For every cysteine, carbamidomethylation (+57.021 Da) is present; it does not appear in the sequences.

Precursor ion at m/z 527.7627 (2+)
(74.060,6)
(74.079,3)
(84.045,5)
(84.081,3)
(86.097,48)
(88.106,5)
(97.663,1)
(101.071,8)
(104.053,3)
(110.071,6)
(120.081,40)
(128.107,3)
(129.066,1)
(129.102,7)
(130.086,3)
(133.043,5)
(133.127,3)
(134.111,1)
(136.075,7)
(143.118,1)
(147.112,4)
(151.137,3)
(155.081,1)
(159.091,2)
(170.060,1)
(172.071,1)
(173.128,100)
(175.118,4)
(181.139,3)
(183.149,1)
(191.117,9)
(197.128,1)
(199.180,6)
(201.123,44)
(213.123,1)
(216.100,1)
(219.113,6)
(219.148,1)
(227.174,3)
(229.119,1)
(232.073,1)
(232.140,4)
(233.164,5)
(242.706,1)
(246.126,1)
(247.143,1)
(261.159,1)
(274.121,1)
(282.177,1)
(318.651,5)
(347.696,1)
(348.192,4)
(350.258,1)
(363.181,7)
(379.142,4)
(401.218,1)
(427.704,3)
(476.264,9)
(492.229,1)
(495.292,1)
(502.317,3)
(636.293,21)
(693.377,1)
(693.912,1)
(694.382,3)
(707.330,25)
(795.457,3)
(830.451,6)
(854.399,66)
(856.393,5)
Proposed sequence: TVFACLMGR
Estimated probability: 99%
Modified residues: only the fixed ones
Molecular formula: C45H75N13O12S2
Calculated monoisotopic mass: 1053.5100 Da
Mass error: +0.8 ppm
Matched intensity: 78%
Backbone bonds with an ion: 7 of 8
From protein: Plastin-3 (PLS3, P13797)
Location: 617-625
Protein's organism: Homo sapiens
Measured neutral mass: 1053.511 Da
Order not shown by the fragments: T1-V2
Peaks accounted for: 74.060 a1+; 86.097 L/I immonium; 104.053 M immonium; 120.081 F immonium; 133.043 C(cam) immonium; 173.128 a2+; 175.118 y1+; 191.117 internal-FA-CO; 201.123 b2+; 219.113 internal-FA; 219.148 internal-VF-CO; 232.073 internal-AC; 232.140 y2+; 246.126 internal-CL-CO; 247.143 internal-VF; 274.121 internal-CL; 318.651 y5++; 348.192 b3+; 363.181 y3+; 379.142 internal-FAC; 401.218 b4-H2O+; 427.704 y7++; 476.264 y4+; 492.229 internal-FACL; 636.293 y5+; 707.330 y6+; 854.399 y7+

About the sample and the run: organism=Homo sapiens. Sample details: strain: HCA2-hTert; material: primary fibroblasts; genotype: ATG5 knockout; treatment: heavy SILAC labeling (13C6 Arg, 13C6 Lys); time: 4 days of labeling; medium: SILAC MEM with 15% dialyzed FBS; setting: confluent quiescent culture; fraction: 8. MS/MS fragmentation: HCD.